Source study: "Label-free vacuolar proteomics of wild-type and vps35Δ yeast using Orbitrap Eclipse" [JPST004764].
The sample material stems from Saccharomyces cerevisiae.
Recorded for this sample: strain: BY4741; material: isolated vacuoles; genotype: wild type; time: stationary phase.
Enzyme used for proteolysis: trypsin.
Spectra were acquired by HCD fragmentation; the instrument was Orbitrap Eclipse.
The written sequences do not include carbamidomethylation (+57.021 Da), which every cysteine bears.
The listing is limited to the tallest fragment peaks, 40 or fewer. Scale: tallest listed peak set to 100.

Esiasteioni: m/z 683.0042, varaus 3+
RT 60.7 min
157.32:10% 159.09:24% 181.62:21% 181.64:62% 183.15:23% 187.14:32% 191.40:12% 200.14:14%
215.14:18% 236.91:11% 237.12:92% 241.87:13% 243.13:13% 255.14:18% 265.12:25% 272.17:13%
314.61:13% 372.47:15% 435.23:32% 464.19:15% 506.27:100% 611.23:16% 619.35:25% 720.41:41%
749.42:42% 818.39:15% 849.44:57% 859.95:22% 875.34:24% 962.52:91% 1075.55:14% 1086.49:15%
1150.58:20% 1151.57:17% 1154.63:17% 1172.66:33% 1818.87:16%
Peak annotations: 159.09 is immonium W, 187.14 is internal TI-CO, 215.14 is internal TI, 237.12 is a2, 243.13 is internal LE, 255.14 is y2-NH3, 265.12 is b2, 272.17 is y2, 435.23 is y3, 464.19 is internal WYN, 506.27 is y4, 619.35 is y5, 720.41 is y6, 849.44 is y7, 875.34 is b6, 962.52 is y8, 1172.66 is y10
Likeliest peptide: TYWYNM[Oxidation]PILETIAYPR
Conf.: 0.99
Precursor mass error: -0.6 ppm
Bonds covered: 9 of 15
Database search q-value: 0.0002
Protein match: Glutathione hydrolase proenzyme (ECM38, Q05902)
Precursor neutral mass: 2045.991 Da
Order taken from the database: T1-Y2, W3-M6, P7-I8, P15-R16